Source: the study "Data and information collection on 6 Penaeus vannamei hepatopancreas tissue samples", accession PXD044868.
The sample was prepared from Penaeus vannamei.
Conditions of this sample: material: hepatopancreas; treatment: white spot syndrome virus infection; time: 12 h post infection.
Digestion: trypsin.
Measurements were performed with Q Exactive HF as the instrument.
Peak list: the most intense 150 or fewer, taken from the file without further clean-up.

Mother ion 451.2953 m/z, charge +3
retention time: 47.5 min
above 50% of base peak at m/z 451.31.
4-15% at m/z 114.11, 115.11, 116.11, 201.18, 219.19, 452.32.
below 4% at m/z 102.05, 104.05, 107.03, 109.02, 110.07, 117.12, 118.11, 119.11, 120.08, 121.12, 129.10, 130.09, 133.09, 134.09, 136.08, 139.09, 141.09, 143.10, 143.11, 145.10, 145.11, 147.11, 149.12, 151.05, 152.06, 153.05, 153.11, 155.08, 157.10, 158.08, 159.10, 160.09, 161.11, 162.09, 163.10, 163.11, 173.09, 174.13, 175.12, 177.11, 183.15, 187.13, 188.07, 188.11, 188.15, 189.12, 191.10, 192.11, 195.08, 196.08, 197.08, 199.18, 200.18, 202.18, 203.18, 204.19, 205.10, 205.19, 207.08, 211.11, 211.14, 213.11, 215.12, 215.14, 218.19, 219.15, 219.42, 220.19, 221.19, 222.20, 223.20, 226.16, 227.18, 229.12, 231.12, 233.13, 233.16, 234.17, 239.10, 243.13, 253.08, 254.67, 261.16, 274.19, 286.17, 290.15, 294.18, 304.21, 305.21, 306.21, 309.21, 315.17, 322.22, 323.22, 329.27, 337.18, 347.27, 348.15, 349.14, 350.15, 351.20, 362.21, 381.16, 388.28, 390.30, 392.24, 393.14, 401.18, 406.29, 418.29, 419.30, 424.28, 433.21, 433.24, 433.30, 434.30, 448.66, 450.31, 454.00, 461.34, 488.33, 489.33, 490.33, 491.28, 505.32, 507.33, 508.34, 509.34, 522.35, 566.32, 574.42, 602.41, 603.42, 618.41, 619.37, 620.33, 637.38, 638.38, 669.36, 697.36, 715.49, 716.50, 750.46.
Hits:
  [iTRAQ8plex]-LALLEGK[iTRAQ8plex], 45%
  [iTRAQ8plex]-LALIEGK[iTRAQ8plex], 45%
I/L variants: identical fragment masses.
Neutral mass: 1350.864 Da
Peak annotations under the best match: 226.16: y1^2+; 508.34: y2; 254.67: y2^2+; 637.38: y3; 750.46: y4; 418.29: b1; 489.33: b2; 602.41: b3; 715.49: b4; 433.30: y1-H2O; 619.37: y3-H2O; 390.30: a1; 461.34: a2; 574.42: a3; 102.05: immonium E; 305.21: cleaved tag; 114.11: reporter ion; 115.11: reporter ion; 116.11: reporter ion; 117.12: reporter ion; 118.11: reporter ion; 119.11: reporter ion; 121.12: reporter ion; 306.21: cleaved tag 13C; 419.30: b1 13C; 490.33: b2 13C; 509.34: y2 13C; 603.42: b3 13C; 638.38: y3 13C; 716.50: b4 13C